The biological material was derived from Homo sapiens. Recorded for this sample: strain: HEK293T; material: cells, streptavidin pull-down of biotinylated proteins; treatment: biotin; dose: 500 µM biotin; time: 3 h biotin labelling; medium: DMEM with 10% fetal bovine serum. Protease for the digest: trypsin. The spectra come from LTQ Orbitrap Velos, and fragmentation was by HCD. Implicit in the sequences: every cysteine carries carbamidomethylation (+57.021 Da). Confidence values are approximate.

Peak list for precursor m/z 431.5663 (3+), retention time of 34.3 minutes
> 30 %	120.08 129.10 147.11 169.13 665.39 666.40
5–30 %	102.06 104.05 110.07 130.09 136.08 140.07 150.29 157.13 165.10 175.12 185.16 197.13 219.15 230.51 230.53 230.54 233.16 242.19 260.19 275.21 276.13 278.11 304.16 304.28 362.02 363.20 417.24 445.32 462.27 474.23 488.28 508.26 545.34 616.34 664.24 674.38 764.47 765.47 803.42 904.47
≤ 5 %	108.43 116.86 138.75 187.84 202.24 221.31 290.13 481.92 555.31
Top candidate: LFQTEEKIER - secure
Modifications: none; Calculated mass: 1291.6772 Da; Precursor mass error: -0.1 ppm; Explained intensity: 29%; Order not fixed by the main ion series: L1-Q3
Assignments:
- imm(E), 102.06
- imm(F), 120.08
- y1, 175.12
- a2, 233.16
- y2, 304.16
- y3, 417.24
- y8-NH3(2+), 508.26
- y4, 545.34
- y5, 674.38
- y6, 803.42
- y7, 904.47